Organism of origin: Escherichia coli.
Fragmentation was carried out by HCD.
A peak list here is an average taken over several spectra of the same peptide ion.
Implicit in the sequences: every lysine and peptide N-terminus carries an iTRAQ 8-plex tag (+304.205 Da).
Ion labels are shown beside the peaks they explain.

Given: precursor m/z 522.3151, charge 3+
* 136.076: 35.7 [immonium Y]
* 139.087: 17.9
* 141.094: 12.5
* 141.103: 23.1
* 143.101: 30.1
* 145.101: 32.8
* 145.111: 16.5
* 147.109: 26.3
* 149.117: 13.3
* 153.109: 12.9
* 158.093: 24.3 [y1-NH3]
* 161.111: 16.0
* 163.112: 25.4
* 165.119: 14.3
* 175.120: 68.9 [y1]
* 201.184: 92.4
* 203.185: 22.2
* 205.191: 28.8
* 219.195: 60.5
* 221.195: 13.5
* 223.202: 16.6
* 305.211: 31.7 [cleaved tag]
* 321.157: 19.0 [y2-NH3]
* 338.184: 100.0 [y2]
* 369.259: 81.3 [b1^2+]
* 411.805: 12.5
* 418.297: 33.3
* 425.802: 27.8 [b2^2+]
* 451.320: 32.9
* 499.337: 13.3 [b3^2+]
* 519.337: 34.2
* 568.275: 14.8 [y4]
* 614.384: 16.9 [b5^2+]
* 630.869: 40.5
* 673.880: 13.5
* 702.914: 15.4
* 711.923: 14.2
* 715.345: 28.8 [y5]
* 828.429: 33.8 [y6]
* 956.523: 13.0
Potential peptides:
* KIFTEYR 0.99
Mods: only the fixed ones
Theoretical neutral mass: 1563.9234 Da
Matched intensity: 42%
Backbone bonds with an ion: 5 of 6
Protein: Formate acetyltransferase 1 (pflB, P09373)